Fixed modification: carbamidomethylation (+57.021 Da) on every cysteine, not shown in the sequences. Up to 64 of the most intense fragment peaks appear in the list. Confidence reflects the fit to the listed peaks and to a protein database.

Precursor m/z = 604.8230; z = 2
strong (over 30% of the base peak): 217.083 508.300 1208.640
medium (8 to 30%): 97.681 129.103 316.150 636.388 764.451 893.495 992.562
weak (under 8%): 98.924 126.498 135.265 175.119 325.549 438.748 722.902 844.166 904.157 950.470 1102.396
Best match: SEVEQKPVHR
Certainty: 0.99
Alternatives: n/a
Modifications: none; Formula: C51H85N17O17; Calculated mass: 1207.6309 Da; Precursor error: +0.4 ppm; Bond coverage: 6 of 9; Protein match: tRNA pseudouridine synthase A (truA, A0A7H8UEU7); Species: Enterobacter cloacae; Measured neutral mass: 1207.631 Da; Residues whose order the peaks leave open: S1-E2, P7-H9
Matched peaks: 175.119 [y(1)], 217.083 [b(2)], 316.150 [b(3)], 508.300 [y(4)], 636.388 [y(5)], 764.451 [y(6)], 893.495 [y(7)], 992.562 [y(8)], 1208.640 [prec]

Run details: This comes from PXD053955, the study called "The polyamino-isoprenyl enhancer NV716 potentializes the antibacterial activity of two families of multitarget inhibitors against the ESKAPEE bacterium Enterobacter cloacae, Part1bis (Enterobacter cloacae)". Species: Enterobacter cloacae. Recorded for this sample: strain: ATCC 23355; material: cell lysate; extract: streptavidin enrichment of click-labelled proteins. Proteins were proteolysed with trypsin. Spectra from Q Exactive Plus. Fragment m/z values are singly charged equivalents where a charge could be assigned, and as recorded otherwise.